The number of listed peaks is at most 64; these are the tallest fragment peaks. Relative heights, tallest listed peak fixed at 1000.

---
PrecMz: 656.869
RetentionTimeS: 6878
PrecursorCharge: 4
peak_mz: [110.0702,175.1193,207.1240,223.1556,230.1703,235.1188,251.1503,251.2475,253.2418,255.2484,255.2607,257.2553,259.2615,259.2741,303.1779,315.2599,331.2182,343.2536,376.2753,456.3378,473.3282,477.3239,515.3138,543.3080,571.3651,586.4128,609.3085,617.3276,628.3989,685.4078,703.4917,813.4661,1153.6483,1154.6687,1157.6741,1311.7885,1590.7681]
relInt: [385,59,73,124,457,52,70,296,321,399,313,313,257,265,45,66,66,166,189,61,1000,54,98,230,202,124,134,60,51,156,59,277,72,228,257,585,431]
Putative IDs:
1. (+229.16)-IIDNQPHADAGNDVVIHLPK(+229.16), 99%
PTMs: a TMT 6/10/11-plex tag on the N-terminus and a TMT 6/10/11-plex tag on K20
Molecular formula: C111[13C]8H192N30[15N]2O34
Theoretical neutral mass: 2623.4488 Da
Explained intensity: 45%
Backbone bonds with an ion: 10 of 19
Observed mass: 2623.447 Da
Residues the ladder does not order: P6-D9, A10-D13, V14-H17
Assigned peaks: 110.0702 H immonium, 230.1703 cleaved tag, 315.2599 a1, 343.2536 b1, 376.2753 y1, 456.3378 b2, 473.3282 y2, 571.3651 b3, 586.4128 y3, 617.3276 b9++, 685.4078 b4, 813.4661 b5, 1590.7681 b13

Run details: The origin of the sample is Mytilus galloprovincialis. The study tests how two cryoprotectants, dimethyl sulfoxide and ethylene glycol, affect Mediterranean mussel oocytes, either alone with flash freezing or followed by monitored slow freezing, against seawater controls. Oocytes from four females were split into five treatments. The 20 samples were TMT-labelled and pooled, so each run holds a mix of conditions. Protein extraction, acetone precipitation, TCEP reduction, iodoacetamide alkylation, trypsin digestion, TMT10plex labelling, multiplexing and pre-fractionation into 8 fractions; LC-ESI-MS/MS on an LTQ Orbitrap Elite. Sample conditions: material: oocytes; multiplexed conditions: seawater control, DMSO 1.5 M, ethylene glycol 1.5 M, each cryoprotectant with flash freezing or monitored slow freezing; fraction: 4. The protein sample was treated with trypsin for digestion. Instrument for these spectra: LTQ Orbitrap Elite.